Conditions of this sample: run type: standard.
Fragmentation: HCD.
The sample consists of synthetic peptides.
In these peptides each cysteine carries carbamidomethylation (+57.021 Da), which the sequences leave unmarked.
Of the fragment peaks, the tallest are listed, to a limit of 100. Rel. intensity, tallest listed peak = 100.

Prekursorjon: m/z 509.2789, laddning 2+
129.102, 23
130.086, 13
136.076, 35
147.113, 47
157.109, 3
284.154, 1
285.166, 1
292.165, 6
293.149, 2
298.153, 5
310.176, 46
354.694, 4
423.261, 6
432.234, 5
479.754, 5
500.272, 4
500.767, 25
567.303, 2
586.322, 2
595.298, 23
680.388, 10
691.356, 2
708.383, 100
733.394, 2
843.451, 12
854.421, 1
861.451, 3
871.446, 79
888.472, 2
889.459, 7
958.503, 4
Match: RQFYLYK, probability 0.99
Modifications: none
Calculated monoisotopic mass: 1016.5444 Da
Mass error: -1.1 ppm
Matched intensity: 96%
Residues the ladder does not order: none
Labelled peaks: y1-H2O at 129.102; y1-NH3 at 130.086; imm Y at 136.076; y1 at 147.113; b2 at 285.166; y2-H2O at 292.165; y2-NH3 at 293.149; b4^2+ at 298.153; y2 at 310.176; b5^2+ at 354.694; y3 at 423.261; b3 at 432.234; p-H2O^2+ at 500.272; p-NH3^2+ at 500.767; a4 at 567.303; y4 at 586.322; b4 at 595.298; a5 at 680.388; b5-NH3 at 691.356; b5 at 708.383; y5 at 733.394; a6 at 843.451; b6-NH3 at 854.421; y6 at 861.451; b6 at 871.446